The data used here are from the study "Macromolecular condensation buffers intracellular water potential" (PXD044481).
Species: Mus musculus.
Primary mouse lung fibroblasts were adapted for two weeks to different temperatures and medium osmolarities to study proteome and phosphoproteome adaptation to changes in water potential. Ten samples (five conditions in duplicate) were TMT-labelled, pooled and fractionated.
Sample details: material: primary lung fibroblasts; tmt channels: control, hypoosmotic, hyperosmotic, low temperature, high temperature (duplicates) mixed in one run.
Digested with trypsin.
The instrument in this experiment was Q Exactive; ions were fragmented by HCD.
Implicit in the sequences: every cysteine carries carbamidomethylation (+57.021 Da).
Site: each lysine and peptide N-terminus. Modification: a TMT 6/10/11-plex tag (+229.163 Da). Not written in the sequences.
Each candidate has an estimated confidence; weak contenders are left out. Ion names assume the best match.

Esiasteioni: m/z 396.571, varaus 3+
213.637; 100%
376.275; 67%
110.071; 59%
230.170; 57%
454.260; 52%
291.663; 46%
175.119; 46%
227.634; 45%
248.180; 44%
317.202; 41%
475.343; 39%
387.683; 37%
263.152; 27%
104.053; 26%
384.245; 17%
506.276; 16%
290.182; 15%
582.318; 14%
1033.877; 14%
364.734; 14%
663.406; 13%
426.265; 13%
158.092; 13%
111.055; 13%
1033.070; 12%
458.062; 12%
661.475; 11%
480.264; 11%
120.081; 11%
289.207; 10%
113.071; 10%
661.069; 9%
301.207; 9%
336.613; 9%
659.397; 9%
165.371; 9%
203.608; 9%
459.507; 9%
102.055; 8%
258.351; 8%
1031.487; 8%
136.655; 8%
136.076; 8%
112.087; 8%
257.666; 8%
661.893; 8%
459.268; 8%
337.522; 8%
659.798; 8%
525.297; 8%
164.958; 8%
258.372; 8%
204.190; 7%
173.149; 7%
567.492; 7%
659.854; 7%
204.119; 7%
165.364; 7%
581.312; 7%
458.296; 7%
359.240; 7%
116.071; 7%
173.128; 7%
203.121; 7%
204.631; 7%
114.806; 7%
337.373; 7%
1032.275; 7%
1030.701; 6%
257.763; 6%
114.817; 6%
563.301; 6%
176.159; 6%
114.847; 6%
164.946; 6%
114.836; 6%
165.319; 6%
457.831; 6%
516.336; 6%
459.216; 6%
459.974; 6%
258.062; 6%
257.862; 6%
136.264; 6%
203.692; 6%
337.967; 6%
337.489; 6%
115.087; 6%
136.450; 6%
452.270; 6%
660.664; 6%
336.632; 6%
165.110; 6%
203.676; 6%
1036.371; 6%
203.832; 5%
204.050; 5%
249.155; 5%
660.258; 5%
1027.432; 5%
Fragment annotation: 376.28 [y1 +K] | 475.34 [y2 +V] | 663.41 [y4 +GM] | 317.20 [b1 +S] | 454.26 [b2 +H] | 227.63 [b2(2+)] | 525.30 [b3 +A] | 263.15 [b3(2+)] | 582.32 [b4 +G] | 291.66 [b4(2+)] | 289.21 [a1] | 426.27 [a2] | 104.05 [immonium M] | 110.07 [immonium H] | 230.17 [intact tag]
First choice: SHAGMVK
P(correct): 0.99
Next best: none found
Calculated monoisotopic mass: 1186.6898 Da
Bonds covered: 6 of 6
Source protein: Golgi-resident adenosine 3',5'-bisphosphate 3'-phosphatase (Bpnt2, Q80V26)
Protein positions: 242-248
Protein's organism: Mus musculus
Measured neutral mass: 1186.691 Da
Order taken from the database: none